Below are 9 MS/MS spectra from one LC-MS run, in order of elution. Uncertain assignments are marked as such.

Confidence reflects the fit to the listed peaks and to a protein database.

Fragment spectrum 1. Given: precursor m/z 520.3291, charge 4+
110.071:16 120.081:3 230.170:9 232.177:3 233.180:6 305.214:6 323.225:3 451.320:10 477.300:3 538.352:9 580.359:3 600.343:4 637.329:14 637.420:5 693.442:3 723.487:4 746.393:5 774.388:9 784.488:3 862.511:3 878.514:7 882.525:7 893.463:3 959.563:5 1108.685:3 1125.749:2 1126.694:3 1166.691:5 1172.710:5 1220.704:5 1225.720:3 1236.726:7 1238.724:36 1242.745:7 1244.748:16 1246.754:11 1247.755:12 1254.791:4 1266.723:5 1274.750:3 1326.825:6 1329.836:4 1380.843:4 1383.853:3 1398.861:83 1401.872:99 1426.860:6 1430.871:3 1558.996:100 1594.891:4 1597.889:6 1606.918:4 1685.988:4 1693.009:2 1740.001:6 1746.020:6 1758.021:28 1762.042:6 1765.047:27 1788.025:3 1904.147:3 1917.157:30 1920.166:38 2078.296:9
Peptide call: [TMTpro]-K[TMTpro]LDDDK[TMTpro]K[TMTpro]
How sure: tentative
Observed mass: 2077.287 Da
Peak labels: 305.214 is intact tag, 451.320 is y1, 693.442 is precursor+++, 2078.296 is precursor

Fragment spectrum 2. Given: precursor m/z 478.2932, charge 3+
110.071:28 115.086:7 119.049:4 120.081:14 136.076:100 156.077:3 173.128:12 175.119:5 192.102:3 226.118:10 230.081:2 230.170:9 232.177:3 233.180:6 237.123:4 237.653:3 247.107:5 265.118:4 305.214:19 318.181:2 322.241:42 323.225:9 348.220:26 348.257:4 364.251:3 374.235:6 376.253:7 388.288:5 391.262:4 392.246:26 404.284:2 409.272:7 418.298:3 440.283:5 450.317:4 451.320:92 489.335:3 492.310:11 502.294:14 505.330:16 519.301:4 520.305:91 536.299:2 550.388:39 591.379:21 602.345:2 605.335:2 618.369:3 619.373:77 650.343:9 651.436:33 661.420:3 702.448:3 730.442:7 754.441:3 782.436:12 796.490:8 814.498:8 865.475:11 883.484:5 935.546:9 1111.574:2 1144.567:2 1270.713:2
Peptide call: [TMTpro]-SQVYTVK[TMTpro]
How sure: firm
Elemental formula: C53[13C]14H111N11[15N]4O18; Theoretical neutral mass: 1431.8583 Da; Intensity explained: 66%; Observed mass: 1431.858 Da; Residues the ladder does not order: none
Peak labels: 136.076 is Y immonium, 237.123 is internal-YT-CO, 247.107 is internal-YT-H2O, 265.118 is internal-YT, 305.214 is intact tag, 364.251 is a1, 392.246 is b1, 451.320 is y1, 492.310 is a2, 502.294 is b2-H2O, 520.305 is b2, 550.388 is y2, 591.379 is a3, 602.345 is b3-NH3, 619.373 is b3, 651.436 is y3, 754.441 is a4, 782.436 is b4, 796.490 is y4-H2O, 814.498 is y4, 865.475 is b5-H2O, 883.484 is b5

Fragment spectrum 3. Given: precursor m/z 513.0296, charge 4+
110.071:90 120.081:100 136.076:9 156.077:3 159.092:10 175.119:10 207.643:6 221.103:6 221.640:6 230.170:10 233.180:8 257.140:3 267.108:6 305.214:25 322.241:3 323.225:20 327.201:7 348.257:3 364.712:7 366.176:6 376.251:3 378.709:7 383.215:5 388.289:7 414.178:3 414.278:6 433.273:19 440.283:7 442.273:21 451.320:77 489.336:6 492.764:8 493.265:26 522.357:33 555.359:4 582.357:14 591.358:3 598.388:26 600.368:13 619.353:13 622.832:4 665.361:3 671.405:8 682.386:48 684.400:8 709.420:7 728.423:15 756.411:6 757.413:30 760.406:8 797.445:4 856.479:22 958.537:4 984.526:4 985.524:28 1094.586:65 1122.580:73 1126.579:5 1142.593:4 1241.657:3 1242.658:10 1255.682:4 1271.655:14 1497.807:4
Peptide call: [TMTpro]-QWHVEHFVC[Carbamidomethyl]AK[TMTpro]
How sure: firm
Elemental formula: C82[13C]14H143N21[15N]4O22S; Theoretical neutral mass: 2048.0911 Da; Intensity explained: 47%; Observed mass: 2048.089 Da; Residues the ladder does not order: V4-E5, H6-V8
Peak labels: 110.071 is H immonium, 120.081 is F immonium, 159.092 is W immonium, 267.108 is internal-EH, 305.214 is intact tag, 366.176 is internal-HVE, 378.709 is b3++, 414.178 is internal-EHF, 433.273 is b1, 451.320 is y1, 492.764 is b5++, 522.357 is y2, 591.358 is a2, 619.353 is b2, 665.361 is y3-NH3, 682.386 is y3, 728.423 is a3, 756.411 is b3, 984.526 is b5

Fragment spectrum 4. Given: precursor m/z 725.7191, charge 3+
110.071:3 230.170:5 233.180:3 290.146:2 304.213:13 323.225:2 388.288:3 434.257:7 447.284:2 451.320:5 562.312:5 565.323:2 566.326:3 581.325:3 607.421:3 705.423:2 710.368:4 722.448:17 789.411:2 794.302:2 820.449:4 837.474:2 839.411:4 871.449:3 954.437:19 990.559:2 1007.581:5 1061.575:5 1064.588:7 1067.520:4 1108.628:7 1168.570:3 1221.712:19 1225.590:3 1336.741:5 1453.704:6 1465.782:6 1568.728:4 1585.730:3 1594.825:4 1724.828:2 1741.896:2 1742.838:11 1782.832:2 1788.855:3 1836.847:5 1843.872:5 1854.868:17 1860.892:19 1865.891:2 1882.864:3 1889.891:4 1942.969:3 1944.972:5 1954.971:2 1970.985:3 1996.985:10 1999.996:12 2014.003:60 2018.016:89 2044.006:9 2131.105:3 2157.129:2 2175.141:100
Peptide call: [TMTpro]-EFEEDLTGIDDRK[TMTpro]
How sure: firm
Elemental formula: C82[13C]14H153N19[15N]4O33; Theoretical neutral mass: 2174.1352 Da; Intensity explained: 45%; Observed mass: 2174.135 Da; Residues the ladder does not order: none
Peak labels: 304.213 is y2++, 434.257 is b1, 451.320 is y1, 581.325 is b2, 607.421 is y2, 705.423 is y3-NH3, 710.368 is b3, 722.448 is y3, 820.449 is y4-NH3, 837.474 is y4, 839.411 is b4, 871.449 is y12++, 954.437 is b5, 990.559 is y6-NH3, 1007.581 is y6, 1067.520 is b6, 1108.628 is y7, 1168.570 is b7, 1221.712 is y8, 1225.590 is b8, 1336.741 is y9, 1453.704 is b10, 1465.782 is y10, 1568.728 is b11, 1594.825 is y11, 1724.828 is b12, 1741.896 is y12, 2175.141 is precursor

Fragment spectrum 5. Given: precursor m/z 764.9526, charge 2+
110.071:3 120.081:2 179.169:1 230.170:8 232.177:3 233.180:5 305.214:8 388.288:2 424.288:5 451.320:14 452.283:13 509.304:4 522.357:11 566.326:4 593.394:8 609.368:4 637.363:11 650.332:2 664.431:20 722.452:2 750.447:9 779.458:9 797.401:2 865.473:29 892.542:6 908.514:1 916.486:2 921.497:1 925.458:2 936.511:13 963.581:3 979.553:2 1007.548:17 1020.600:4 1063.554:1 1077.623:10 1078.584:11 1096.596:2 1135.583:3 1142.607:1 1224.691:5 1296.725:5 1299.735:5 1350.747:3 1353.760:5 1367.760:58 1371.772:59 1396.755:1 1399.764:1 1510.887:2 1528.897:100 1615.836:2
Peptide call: [TMTpro]-FGGALDAAAK[TMTpro]
How sure: firm
Elemental formula: C57[13C]14H115N13[15N]4O19; Theoretical neutral mass: 1527.8906 Da; Intensity explained: 63%; Observed mass: 1527.891 Da; Residues the ladder does not order: none
Peak labels: 120.081 is F immonium, 305.214 is intact tag, 424.288 is a1, 451.320 is y1, 452.283 is b1, 509.304 is b2, 522.357 is y2, 566.326 is b3, 593.394 is y3, 609.368 is a4, 637.363 is b4, 664.431 is y4, 722.452 is a5, 750.447 is b5, 779.458 is y5, 865.473 is b6, 892.542 is y6, 908.514 is a7, 936.511 is b7, 963.581 is y7, 979.553 is a8, 1007.548 is b8, 1020.600 is y8, 1077.623 is y9, 1078.584 is b9, 1528.897 is precursor

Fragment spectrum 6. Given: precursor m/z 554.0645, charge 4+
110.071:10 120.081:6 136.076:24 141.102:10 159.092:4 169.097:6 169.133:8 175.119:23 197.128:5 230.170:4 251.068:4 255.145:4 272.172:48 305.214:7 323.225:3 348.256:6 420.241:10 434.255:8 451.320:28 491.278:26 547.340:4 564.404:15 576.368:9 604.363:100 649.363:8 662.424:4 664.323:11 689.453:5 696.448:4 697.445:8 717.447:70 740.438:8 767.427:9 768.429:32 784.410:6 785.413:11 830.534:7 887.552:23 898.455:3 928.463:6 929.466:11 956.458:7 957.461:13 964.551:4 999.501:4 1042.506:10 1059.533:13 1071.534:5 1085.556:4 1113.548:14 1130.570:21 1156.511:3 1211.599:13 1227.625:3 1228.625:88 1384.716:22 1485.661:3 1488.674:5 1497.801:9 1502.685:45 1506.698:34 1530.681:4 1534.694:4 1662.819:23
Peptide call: [TMTpro]-DALLLGVPAGSNPFREPR
How sure: firm
Elemental formula: C93[13C]7H162N26[15N]2O28; Theoretical neutral mass: 2212.2289 Da; Intensity explained: 46%; Observed mass: 2212.229 Da; Residues the ladder does not order: G10-E16
Peak labels: 120.081 is F immonium, 141.102 is internal-PA-CO, 169.097 is internal-PA, 169.133 is internal-VP-CO, 175.119 is y1, 197.128 is internal-VP, 255.145 is y2-NH3, 272.172 is y2, 305.214 is intact tag, 420.241 is b1, 491.278 is b2, 576.368 is a3, 604.363 is b3, 689.453 is a4, 717.447 is b4, 784.410 is y6-NH3, 830.534 is b5, 887.552 is b6, 898.455 is y7-NH3, 1042.506 is y9-NH3, 1059.533 is y9, 1113.548 is y10-NH3, 1130.570 is y10, 1227.625 is y11

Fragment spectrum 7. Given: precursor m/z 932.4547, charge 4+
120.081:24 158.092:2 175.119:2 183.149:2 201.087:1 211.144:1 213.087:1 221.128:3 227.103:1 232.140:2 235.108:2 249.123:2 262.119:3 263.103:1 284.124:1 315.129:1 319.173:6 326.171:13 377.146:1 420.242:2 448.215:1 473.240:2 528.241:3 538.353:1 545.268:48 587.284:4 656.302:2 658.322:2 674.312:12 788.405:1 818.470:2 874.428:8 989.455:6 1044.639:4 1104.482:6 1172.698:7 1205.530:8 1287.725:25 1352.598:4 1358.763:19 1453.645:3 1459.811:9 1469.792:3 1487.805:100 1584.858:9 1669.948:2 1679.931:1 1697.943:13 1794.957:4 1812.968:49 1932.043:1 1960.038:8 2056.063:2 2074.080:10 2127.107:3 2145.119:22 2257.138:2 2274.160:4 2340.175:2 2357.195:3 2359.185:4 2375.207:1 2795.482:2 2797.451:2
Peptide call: [TMTpro]-DRIELLQDAEPLDFNAETFTDDSLEPESGR
How sure: firm
Elemental formula: C154[13C]7H249N39[15N]2O60; Theoretical neutral mass: 3725.7869 Da; Intensity explained: 97%; Observed mass: 3725.790 Da; Residues the ladder does not order: R2-E4, S23-L24
Peak labels: 120.081 is F immonium, 158.092 is y1-NH3, 175.119 is y1, 183.149 is internal-PL-CO, 201.087 is internal-AE, 211.144 is internal-PL, 221.128 is internal-TF-CO, 227.103 is internal-EP, 232.140 is y2, 235.108 is internal-DF-CO, 249.123 is internal-TF, 262.119 is internal-FN, 263.103 is internal-DF, 315.129 is internal-QDA, 319.173 is y3, 326.171 is internal-PLD, 377.146 is internal-DFN, 420.242 is b1, 448.215 is y4, 473.240 is internal-PLDF, 528.241 is y5-NH3, 545.268 is y5, 587.284 is internal-PLDFN, 656.302 is y6-H2O, 658.322 is internal-PLDFNA, 674.312 is y6, 818.470 is b4, 874.428 is y8, 989.455 is y9, 1044.639 is b6, 1104.482 is y10, 1172.698 is b7, 1205.530 is y11, 1287.725 is b8, 1352.598 is y12, 1358.763 is b9, 1453.645 is y13, 1459.811 is a10, 1469.792 is b10-H2O, 1487.805 is b10, 1584.858 is b11, 1669.948 is a12, 1679.931 is b12-H2O, 1697.943 is b12, 1794.957 is b13-H2O, 1812.968 is b13, 1932.043 is a14, 1960.038 is b14, 2056.063 is b15-H2O, 2074.080 is b15, 2127.107 is b16-H2O, 2145.119 is b16, 2257.138 is b17-NH3, 2274.160 is b17, 2357.195 is b18-H2O, 2375.207 is b18

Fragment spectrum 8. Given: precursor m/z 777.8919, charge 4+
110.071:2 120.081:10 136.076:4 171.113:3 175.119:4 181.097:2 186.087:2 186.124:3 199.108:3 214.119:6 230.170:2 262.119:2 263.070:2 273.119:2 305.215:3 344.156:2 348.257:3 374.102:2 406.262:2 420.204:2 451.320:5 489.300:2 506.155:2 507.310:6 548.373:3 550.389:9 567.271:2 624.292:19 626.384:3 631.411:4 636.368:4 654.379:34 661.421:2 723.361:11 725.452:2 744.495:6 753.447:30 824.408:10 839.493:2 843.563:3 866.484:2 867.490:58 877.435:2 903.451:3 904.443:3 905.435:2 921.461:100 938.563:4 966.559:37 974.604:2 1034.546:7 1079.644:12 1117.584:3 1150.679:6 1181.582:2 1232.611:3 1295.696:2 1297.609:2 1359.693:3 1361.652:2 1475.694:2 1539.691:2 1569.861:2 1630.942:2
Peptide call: [TMTpro]-TTFVNVIASGQFNEDM[Oxidation]IPTVGFNMR
How sure: firm
Elemental formula: C131[13C]7H215N33[15N]2O42S2; Theoretical neutral mass: 3107.5381 Da; Intensity explained: 87%; Observed mass: 3107.538 Da; Residues the ladder does not order: S9-F12, N13-D15, N23-M24
Peak labels: 120.081 is F immonium, 171.113 is internal-PT-CO, 175.119 is y1, 181.097 is internal-PT-H2O, 186.087 is internal-GQ, 186.124 is internal-VN-CO, 199.108 is internal-PT, 214.119 is internal-VN, 262.119 is internal-FN, 263.070 is internal-DM[Oxidation], 273.119 is internal-SGQ, 305.215 is intact tag, 344.156 is internal-ASGQ, 406.262 is b1, 420.204 is y3, 489.300 is b2-H2O, 506.155 is internal-NEDM[Oxidation], 507.310 is b2, 567.271 is y4, 624.292 is y5, 626.384 is a3, 636.368 is b3-H2O, 654.379 is b3, 723.361 is y6, 725.452 is a4, 753.447 is b4, 824.408 is y7, 839.493 is a5, 867.490 is b5, 903.451 is y8-H2O, 904.443 is y8-NH3, 921.461 is y8, 938.563 is a6, 966.559 is b6, 1034.546 is y9, 1079.644 is b7, 1117.584 is y10-CH4SO, 1150.679 is b8, 1181.582 is y10, 1232.611 is y11-CH4SO, 1361.652 is y12-CH4SO, 1475.694 is y13-CH4SO, 1539.691 is y13, 1569.861 is b12

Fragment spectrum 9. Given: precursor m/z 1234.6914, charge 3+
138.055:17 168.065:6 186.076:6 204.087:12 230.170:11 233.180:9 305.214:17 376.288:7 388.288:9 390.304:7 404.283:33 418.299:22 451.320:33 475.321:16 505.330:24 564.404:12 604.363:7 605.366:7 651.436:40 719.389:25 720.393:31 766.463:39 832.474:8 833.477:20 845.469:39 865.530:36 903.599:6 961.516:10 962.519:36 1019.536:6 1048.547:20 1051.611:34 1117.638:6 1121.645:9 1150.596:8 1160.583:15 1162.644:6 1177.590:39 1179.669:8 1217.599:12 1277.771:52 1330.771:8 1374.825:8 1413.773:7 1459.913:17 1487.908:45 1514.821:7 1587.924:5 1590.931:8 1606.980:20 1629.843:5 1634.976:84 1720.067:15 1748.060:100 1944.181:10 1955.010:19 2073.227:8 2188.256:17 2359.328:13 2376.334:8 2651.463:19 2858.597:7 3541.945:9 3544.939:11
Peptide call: [TMTpro]-LSPQDK[TMTpro]PIFLPVEDTSFQWVDSLK[TMTpro]
How sure: firm
Elemental formula: C154[13C]21H272N32[15N]6O48; Theoretical neutral mass: 3701.0538 Da; Intensity explained: 63%; Observed mass: 3701.052 Da; Residues the ladder does not order: P3-D5, P11-V12
Peak labels: 305.214 is intact tag, 390.304 is a1, 418.299 is b1, 451.320 is y1, 505.330 is b2, 564.404 is y2, 651.436 is y3, 766.463 is y4, 845.469 is b5, 865.530 is y5, 1051.611 is y6, 1162.644 is y7-NH3, 1179.669 is y7, 1277.771 is b6, 1374.825 is b7, 1413.773 is y9, 1459.913 is a8, 1487.908 is b8, 1514.821 is y10, 1606.980 is a9, 1629.843 is y11, 1634.976 is b9, 1720.067 is a10, 1748.060 is b10, 1944.181 is b12, 1955.010 is y14, 2073.227 is b13, 2188.256 is b14, 2376.334 is b16, 2651.463 is b18

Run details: Sample source (organism): Rattus norvegicus. Conditions of this sample: material: hippocampus; time: aged (70 weeks old at start); tmt mix: ethanol gavage and water gavage rats; fraction: 10. Proteins were proteolysed with trypsin. Mass spectrometer: Q Exactive HF.